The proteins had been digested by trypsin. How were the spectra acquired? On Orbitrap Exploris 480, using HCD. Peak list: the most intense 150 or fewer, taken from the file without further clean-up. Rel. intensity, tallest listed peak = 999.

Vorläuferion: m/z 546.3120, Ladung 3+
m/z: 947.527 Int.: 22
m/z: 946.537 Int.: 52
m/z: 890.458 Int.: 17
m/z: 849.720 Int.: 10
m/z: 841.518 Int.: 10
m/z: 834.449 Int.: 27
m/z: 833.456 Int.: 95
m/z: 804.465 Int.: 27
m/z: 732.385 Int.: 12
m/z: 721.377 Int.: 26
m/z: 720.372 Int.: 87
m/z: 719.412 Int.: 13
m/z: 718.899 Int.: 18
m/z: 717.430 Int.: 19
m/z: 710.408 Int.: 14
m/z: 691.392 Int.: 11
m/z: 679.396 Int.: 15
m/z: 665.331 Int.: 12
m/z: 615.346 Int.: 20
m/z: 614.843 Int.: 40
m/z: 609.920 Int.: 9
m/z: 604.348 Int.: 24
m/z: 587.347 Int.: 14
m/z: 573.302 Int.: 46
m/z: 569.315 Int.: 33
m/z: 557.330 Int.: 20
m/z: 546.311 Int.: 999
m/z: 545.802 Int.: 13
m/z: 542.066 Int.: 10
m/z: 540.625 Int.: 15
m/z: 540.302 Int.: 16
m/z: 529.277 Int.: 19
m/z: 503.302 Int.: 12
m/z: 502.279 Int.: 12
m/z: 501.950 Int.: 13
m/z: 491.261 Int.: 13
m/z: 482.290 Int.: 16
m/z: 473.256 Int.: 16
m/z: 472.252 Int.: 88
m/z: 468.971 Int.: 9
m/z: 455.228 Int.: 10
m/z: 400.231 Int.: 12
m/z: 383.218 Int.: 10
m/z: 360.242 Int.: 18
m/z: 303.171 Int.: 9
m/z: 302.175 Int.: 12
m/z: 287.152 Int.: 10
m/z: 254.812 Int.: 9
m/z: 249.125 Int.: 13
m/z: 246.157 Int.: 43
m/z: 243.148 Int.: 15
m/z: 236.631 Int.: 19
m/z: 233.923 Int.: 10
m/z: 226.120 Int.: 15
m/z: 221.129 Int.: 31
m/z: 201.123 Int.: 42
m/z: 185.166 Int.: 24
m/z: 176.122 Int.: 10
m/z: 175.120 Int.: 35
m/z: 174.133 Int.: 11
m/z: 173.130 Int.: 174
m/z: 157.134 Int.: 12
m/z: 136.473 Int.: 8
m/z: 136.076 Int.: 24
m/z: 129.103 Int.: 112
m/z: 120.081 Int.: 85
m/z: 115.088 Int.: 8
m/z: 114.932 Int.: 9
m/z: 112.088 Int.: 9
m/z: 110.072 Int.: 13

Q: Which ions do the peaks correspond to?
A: y1 = 175.120 | y2 = 246.157 | y4 = 472.252 | y4(2+) = 236.631 | y5 = 573.302 | y5(2+) = 287.152 | y6 = 720.372 | y7 = 833.456 | y8 = 946.537 | y12(2+) = 718.899 | b2 = 201.123 | b3 = 302.175 | b7 = 804.465 | y4-17 = 455.228 | a2 = 173.130 | precursor-18(3+) = 540.302 | precursor(3+) = 546.311 | internal-TF-28 = 221.129 | internal-NK = 243.148 | internal-TF = 249.125 | internal-TFNK = 491.261 | internal-FNKI = 503.302 | Imm-R-17 = 112.088 | Imm-F = 120.081 | a2 isotope = 174.133 | y1 isotope = 176.122 | y4 isotope = 473.256 | y6 isotope = 721.377

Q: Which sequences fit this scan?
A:
1. SITFNKILFTPEAR [99%]

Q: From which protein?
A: Alcohol dehydrogenase GroES-like domain protein (DEACI_1496, A0A8S0VWG3), residues 337 to 350.